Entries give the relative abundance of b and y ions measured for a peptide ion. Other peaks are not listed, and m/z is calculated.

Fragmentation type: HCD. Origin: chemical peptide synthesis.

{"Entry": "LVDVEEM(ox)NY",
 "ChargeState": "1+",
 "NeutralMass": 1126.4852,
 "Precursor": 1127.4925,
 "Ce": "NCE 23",
 "Mz": [213.160,296.124,328.187,427.255,443.159,556.298,572.202,685.340,701.245,800.313,832.376,915.340,946.419,1014.408],
 "intensity": [16,97,117,142,621,338,669,767,520,298,1000,397,778,31],
 "ion": ["b2","y2","b3","b4","y3","b5","y4","b6","y5","y6","b7","y7","b8","y8"]}

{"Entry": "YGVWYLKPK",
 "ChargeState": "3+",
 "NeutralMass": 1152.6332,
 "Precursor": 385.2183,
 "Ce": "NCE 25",
 "Mz": [147.113,221.092,243.176,244.166,320.160,324.708,372.261,417.747,467.281,485.345,495.792,504.271,506.240,648.408,669.303,834.487],
 "intensity": [240,452,44,845,99,38,399,974,160,579,732,16,172,1000,36,580],
 "ion": ["y1","b2","y4^2","y2","b3","y5^2","y3","y6^2","y7^2","y4","y8^2","b8^2","b4","y5","b5","y6"]}

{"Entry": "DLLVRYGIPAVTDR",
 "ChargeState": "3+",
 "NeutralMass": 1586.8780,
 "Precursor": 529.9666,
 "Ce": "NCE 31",
 "Mz": [175.119,229.118,290.146,329.680,342.202,391.194,409.232,441.271,465.774,490.262,514.300,561.299,574.315,597.372,623.849,658.352,680.391,771.436,817.457,828.457,930.541,1098.631],
 "intensity": [133,146,15,1000,39,116,32,6,16,300,6,298,46,26,305,704,531,8,339,6,435,8],
 "ion": ["y1","b2","y2","y6^2","b3","y3","b7^2","b4","b8^2","y4","b9^2","y5","y10^2","b5","y11^2","y6","y12^2","y7","b7","y8","b8","b10"]}

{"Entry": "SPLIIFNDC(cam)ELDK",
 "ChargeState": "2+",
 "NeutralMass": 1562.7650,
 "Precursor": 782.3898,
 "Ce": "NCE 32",
 "Mz": [147.113,185.092,262.140,298.176,375.224,411.260,504.266,524.344,577.263,664.297,671.413,738.874,779.324,893.367,900.483,1040.435,1153.519,1189.556,1266.604,1302.640,1379.688],
 "intensity": [37,318,70,1000,74,373,55,79,4,158,13,9,148,210,6,515,583,4,199,17,70],
 "ion": ["y1","b2","y2","b3","y3","b4","y4","b5","y9^2","y5","b6","y12^2","y6","y7","b8","y8","y9","b10","y10","b11","y11"]}

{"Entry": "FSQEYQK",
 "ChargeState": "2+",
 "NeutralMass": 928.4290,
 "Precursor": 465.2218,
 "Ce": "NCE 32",
 "Mz": [147.113,235.108,275.171,438.235,567.277,695.336,782.368],
 "intensity": [555,198,206,260,381,266,1000],
 "ion": ["y1","b2","y2","y3","y4","y5","y6"]}

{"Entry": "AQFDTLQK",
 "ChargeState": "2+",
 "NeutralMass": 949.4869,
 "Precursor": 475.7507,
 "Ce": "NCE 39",
 "Mz": [147.113,200.103,275.171,388.255,489.303,604.330,751.398],
 "intensity": [419,1000,736,359,579,407,491],
 "ion": ["y1","b2","y2","y3","y4","y5","y6"]}

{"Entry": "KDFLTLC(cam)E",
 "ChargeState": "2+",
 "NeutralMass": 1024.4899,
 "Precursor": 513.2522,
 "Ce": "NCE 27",
 "Mz": [148.060,244.129,308.091,359.710,391.198,421.175,439.726,504.282,522.223,605.329,635.307,718.413,878.444],
 "intensity": [517,115,1000,27,83,151,12,225,104,259,27,714,272],
 "ion": ["y1","b2","y2","b6^2","b3","y3","b7^2","b4","y4","b5","y5","b6","b7"]}

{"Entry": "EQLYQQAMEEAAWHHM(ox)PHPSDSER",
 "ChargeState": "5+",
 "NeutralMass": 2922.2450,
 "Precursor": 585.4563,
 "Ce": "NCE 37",
 "Mz": [175.119,258.108,345.656,371.193,391.194,414.186,449.195,506.221,534.256,534.900,558.579,593.253,601.594,604.759,644.608,662.314,673.289,688.288,690.305,766.328,827.364,861.410,901.887,924.417],
 "intensity": [558,310,170,314,358,96,56,64,187,63,67,152,44,108,78,89,250,90,1000,57,60,81,39,554],
 "ion": ["y1","b2","y6^2","b3","y3","y7^2","y11^3","y4","b4","y13^3","y14^3","y5","y15^3","y10^2","y16^3","b5","y11^2","y17^3","y6","y12^2","y7","b7","y15^2","y8"]}

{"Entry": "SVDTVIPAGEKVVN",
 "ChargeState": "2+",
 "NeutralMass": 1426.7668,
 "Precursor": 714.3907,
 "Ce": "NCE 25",
 "Mz": [133.061,187.108,232.129,302.135,331.198,403.182,407.227,459.293,463.769,502.251,513.303,588.335,598.830,615.335,645.357,648.364,712.388,716.394,813.446,926.531,969.489,1025.599,1126.647,1196.652,1241.674,1295.721],
 "intensity": [75,54,65,54,6,119,23,21,24,317,4,11,33,170,33,17,5,20,1000,319,8,40,18,70,39,47],
 "ion": ["y1","b2","y2","b3","y3","b4","y8^2","y4","y9^2","b5","y10^2","y5","b12^2","b6","y6","b13^2","b7","y7","y8","y9","b10","y10","y11","b12","y12","b13"]}

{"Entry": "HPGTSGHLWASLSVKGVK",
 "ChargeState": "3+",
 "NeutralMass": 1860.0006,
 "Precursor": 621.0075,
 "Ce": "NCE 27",
 "Mz": [147.113,235.119,303.203,337.654,394.196,487.236,522.754,537.242,537.819,594.361,617.398,666.328,674.300,730.482,787.385,813.952,817.514,857.955,862.478,888.551,1074.631],
 "intensity": [125,431,83,390,307,231,172,81,107,100,104,72,222,79,284,601,325,65,1000,469,468],
 "ion": ["y1","b2","y3","b7^2","b8^2","b9^2","b10^2","b6","y10^2","y11^2","y6","b13^2","b7","y7","b8","y16^2","y8","b17^2","y17^2","y9","y10"]}

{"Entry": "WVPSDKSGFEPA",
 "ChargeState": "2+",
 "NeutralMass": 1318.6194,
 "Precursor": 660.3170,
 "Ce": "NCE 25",
 "Mz": [187.108,286.155,429.211,463.219,517.743,567.277,850.394,937.426,1034.479,1133.526],
 "intensity": [310,360,10,15,1000,24,17,34,931,67],
 "ion": ["y2","b2","b8^2","y4","y10^2","y11^2","y8","y9","y10","b10"]}